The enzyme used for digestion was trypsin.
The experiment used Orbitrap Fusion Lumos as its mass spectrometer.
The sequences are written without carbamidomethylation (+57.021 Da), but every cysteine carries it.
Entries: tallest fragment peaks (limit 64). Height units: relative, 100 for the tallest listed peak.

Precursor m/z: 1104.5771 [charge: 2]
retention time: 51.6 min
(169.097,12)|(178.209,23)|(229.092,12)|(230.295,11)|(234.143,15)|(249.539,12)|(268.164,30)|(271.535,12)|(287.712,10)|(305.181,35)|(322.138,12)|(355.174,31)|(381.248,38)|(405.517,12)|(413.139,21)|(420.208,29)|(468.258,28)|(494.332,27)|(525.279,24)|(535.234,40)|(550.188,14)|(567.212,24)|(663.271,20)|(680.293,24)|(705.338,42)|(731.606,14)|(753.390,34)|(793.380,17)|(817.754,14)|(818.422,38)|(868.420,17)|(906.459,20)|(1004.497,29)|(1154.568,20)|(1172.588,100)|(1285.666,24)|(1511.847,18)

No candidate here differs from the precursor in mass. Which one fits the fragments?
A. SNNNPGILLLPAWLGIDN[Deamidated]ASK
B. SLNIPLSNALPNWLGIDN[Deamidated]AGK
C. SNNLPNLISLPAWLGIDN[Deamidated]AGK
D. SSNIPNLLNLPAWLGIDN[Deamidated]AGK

Option A: SNNNPGILLLPAWLGIDN[Deamidated]ASK. Match counts for b and y ions: 10 for A, 0 for B, 1 for C and 0 for D.

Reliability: secure
Labelled peaks: internal PA 169.097, internal NN 229.092, y2 234.143, internal PGI 268.164, y3 305.181, internal PAW 355.174, internal PGIL 381.248, b4-NH3 413.139, y4 420.208, internal LPAW 468.258, internal PGILL 494.332, internal PAWLG 525.279, y5 535.234, b6-NH3 567.212, b7-NH3 680.293, y7 705.338, b8-NH3 793.380, y8 818.422, b9-NH3 906.459, y9 1004.497, y11-H2O 1154.568, y11 1172.588, y12 1285.666, y14 1511.847